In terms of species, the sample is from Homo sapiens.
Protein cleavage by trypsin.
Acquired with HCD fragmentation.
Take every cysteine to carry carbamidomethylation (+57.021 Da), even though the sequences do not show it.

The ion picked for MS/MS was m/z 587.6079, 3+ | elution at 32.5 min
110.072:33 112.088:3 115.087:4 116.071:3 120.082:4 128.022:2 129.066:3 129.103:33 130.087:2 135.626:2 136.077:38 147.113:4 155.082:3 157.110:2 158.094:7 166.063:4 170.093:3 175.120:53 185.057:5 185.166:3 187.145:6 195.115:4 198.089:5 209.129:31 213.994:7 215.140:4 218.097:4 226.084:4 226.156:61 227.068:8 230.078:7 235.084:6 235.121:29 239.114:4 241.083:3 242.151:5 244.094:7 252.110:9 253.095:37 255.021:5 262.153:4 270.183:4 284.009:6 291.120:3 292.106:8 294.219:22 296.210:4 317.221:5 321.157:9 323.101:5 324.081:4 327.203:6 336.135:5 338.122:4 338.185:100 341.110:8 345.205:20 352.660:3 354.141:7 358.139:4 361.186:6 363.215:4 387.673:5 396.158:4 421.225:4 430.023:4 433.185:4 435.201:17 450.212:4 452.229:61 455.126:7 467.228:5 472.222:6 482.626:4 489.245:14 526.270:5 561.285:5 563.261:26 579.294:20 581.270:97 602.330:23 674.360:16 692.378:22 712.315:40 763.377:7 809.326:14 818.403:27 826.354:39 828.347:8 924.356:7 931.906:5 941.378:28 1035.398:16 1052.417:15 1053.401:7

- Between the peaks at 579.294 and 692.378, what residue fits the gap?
  gap=113.084; residue=leucine or isoleucine (L/I); residue mass=113.084

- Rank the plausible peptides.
  KPHN(+0.98)TIQDNMENYR
Match probability: 0.99
Next best: none found

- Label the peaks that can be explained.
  [(175.120, "y1"), (338.185, "y2"), (452.229, "y3"), (581.270, "y4"), (712.315, "y5"), (826.354, "y6"), (941.378, "y7"), (226.156, "b2"), (363.215, "b3"), (579.294, "b5"), (692.378, "b6"), (157.110, "y1-H2O"), (158.094, "y1-NH3"), (321.157, "y2-NH3"), (435.201, "y3-NH3"), (563.261, "y4-H2O"), (809.326, "y6-NH3"), (924.356, "y7-NH3"), (1052.417, "y8-NH3"), (209.129, "b2-NH3"), (345.205, "b3-H2O"), (561.285, "b5-H2O"), (674.360, "b6-H2O"), (187.145, "int(TI-CO)"), (215.140, "int(TI)"), (230.078, "int(DN)"), (235.121, "int(PH)"), (242.151, "int(IQ)"), (244.094, "int(QD)"), (253.095, "int(HN(+0.98))"), (336.135, "int(HN(+0.98)T-H2O)"), (354.141, "int(HN(+0.98)T)"), (358.139, "int(QDN)"), (467.228, "int(HN(+0.98)TI)"), (110.072, "imm H"), (112.088, "imm R-NH3"), (136.077, "imm Y")]

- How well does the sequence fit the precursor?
  Theory gives m/z 587.6055; the error is then +4.0 ppm.

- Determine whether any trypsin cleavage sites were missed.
  Count: 0.

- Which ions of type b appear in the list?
  b2, b3, b5 and b6.

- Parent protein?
  Zinc finger imprinted 2 (ZIM2, Q9NZV7), residues 114 to 127 (not unique: other genes encoding it, 1).